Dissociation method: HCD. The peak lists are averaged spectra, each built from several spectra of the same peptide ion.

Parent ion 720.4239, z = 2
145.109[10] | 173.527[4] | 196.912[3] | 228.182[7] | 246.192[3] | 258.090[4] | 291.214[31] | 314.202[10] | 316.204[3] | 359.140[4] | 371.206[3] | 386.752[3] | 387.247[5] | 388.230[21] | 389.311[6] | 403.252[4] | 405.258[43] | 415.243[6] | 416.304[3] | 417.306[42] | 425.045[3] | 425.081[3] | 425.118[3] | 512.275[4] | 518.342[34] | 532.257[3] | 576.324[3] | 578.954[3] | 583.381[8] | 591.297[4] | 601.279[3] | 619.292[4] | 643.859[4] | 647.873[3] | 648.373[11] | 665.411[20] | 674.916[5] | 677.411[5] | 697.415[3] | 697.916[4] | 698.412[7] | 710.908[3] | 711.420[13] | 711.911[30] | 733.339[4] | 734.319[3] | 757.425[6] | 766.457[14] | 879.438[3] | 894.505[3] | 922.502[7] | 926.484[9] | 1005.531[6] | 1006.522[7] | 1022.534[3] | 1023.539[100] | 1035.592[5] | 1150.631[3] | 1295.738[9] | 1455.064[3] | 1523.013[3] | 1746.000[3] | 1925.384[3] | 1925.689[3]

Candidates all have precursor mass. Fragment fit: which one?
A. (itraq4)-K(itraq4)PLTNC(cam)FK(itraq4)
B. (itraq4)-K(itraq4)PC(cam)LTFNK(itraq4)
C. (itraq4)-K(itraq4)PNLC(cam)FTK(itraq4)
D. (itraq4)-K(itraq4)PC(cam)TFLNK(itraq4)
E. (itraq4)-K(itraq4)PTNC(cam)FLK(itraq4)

D. Match counts for b and y ions: 5 for A, 8 for B, 5 for C, 11 for D and 6 for E.

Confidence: 99%
Peak annotations: intact tag 145.109, int(PC(cam)) 258.090, y1 291.214, int(PC(cam)T) 359.140, y2-H2O 387.247, a1 389.311, y2 405.258, b1 417.306, y7++ 512.275, y3 518.342, int(PC(cam)TFL) 619.292, y4 665.411, prec-H2O++ 711.420, prec-NH3++ 711.911, int(PC(cam)TFLN) 733.339, b4-H2O 757.425, y5 766.457, a5 894.505, b5 922.502, y6 926.484, y7-H2O 1005.531, y7-NH3 1006.522, y7 1023.539, b6 1035.592